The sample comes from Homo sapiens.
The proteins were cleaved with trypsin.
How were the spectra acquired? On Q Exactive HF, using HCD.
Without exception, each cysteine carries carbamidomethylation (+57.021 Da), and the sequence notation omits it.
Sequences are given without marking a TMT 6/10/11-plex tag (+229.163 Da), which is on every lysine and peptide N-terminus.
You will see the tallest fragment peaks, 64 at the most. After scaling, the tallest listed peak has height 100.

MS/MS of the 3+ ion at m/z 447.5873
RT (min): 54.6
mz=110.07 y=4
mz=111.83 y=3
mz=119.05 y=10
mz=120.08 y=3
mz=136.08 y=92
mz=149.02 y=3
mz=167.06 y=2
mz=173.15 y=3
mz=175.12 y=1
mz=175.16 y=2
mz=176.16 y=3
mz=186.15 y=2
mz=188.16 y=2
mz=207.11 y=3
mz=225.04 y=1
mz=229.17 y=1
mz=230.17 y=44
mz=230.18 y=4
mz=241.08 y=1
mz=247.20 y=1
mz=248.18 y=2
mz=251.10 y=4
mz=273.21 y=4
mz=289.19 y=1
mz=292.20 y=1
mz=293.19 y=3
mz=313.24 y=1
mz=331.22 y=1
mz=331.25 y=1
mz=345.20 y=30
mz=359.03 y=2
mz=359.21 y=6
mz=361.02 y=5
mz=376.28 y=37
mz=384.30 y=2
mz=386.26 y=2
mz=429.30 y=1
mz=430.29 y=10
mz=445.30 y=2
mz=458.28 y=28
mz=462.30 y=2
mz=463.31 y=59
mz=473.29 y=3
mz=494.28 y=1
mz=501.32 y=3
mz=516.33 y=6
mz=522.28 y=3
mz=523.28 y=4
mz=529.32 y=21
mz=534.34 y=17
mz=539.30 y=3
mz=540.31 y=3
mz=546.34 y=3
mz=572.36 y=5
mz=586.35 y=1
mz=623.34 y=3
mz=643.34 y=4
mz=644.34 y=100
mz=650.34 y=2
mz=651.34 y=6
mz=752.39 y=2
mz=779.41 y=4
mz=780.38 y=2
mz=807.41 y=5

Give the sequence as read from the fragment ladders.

At charge 3+, a precursor m/z of 447.5873 gives a neutral mass of 1339.740 Da.

From the C-terminus, the y series, with water plus one proton (19.018) as its origin:
y1 376.28: +357.26 = K(+229.16)
y2 463.31: +87.03 = S
y3 534.34: +71.03 = A
The gap from the last y ion to the whole peptide (MH+) is 806.41, which corresponds to a stretch of undetermined residues

With a proton (1.007) as the starting point, the b ladder from the N-terminus reads:
b1 345.20: +344.19 = D with the terminal +229.16
b2 458.28: +113.08 = L/I
b3 529.32: +71.04 = A
b4 644.34: +115.02 = D
b5 807.41: +163.07 = Y
The gap from the last b ion to the whole peptide (MH+, less water) is 515.33, which corresponds to a stretch of undetermined residues

The peptide assignment is DLADYASK, for which the calculated mass is 1339.739 Da. The masses do not tell L from I, so that choice is not read from the ladders.

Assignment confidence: very strong
Fragment assignments: 136.08 immonium Y; 230.17 whole tag; 345.20 b1; 376.28 y1; 430.29 a2; 445.30 y2-H2O; 458.28 b2; 463.31 y2; 501.32 a3; 516.33 y3-H2O; 529.32 b3; 534.34 y3; 644.34 b4; 779.41 a5; 807.41 b5